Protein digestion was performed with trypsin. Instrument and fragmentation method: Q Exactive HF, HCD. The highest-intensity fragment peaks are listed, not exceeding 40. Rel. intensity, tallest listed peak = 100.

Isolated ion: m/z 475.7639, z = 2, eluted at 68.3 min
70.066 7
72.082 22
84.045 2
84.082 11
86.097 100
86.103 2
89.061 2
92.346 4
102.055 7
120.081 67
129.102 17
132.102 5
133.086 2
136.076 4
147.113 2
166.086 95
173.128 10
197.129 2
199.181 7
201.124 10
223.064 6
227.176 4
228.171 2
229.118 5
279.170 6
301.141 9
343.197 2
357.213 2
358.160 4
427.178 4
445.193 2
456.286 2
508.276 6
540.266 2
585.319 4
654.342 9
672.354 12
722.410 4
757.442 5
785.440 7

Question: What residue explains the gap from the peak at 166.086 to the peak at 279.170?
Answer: The match is leucine or isoleucine (L/I): gap 113.084, residue mass 113.084.

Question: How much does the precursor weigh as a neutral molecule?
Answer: The m/z less the proton mass (1.00728), all multiplied by 2, is 949.513 Da.

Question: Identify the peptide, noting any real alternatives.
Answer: VKDLESLF
Conf.: 99%

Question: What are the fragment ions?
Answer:
* 72.082 = Imm-V
* 84.045 = Imm-E-H2O
* 84.082 = Imm-K-NH3
* 86.097 = Imm-L/I
* 102.055 = Imm-E
* 120.081 = Imm-F
* 166.086 = y1
* 173.128 = internal-SL-CO
* 201.124 = internal-SL
* 228.171 = b2
* 229.118 = internal-DL
* 279.170 = y2
* 343.197 = b3
* 357.213 = internal-KDL
* 358.160 = internal-DLE
* 445.193 = internal-DLES
* 456.286 = b4
* 585.319 = b5
* 654.342 = b6-H2O
* 672.354 = b6
* 757.442 = a7
* 785.440 = b7